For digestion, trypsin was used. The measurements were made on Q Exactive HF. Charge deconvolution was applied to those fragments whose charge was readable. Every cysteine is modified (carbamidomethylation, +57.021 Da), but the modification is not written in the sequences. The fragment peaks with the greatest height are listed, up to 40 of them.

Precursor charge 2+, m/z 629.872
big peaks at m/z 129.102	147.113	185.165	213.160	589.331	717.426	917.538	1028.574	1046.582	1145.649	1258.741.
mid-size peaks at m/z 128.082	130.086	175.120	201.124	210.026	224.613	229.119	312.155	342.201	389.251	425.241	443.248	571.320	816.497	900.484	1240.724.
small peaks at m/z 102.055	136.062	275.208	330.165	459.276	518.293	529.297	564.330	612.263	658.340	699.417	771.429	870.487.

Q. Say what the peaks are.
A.
  102.055 imm E
  129.102 y1-H2O
  130.086 y1-NH3
  147.113 y1
  185.165 a2
  201.124 TV internal
  213.160 b2
  229.119 VE internal
  275.208 y2
  312.155 VET-H2O internal
  330.165 VET internal
  342.201 b3
  389.251 y3
  425.241 b4-H2O
  443.248 b4
  459.276 y8 2+
  518.293 y4
  564.330 y10-H2O 2+
  571.320 y5-H2O
  589.331 y5
  699.417 y6-H2O
  717.426 y6
  816.497 y7
  870.487 b8
  917.538 y8
  1028.574 y9-H2O
  1046.582 y9
  1145.649 y10
  1258.741 precursor

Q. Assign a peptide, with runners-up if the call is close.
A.
1. IVETVKAENKK, near certain, 99%

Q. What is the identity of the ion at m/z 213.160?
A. Peak at m/z 213.160, assigned b2: the first 2 residues (IV), charge 1+.

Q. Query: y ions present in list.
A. y1, y2, y3, y4, y5, y6, y7, y8, y9 and y10.

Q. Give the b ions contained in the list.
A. b2, b3, b4 and b8.

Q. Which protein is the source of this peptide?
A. Very-long-chain 3-oxoacyl-CoA reductase (IFA38, P38286, Saccharomyces cerevisiae), residues 188 to 198.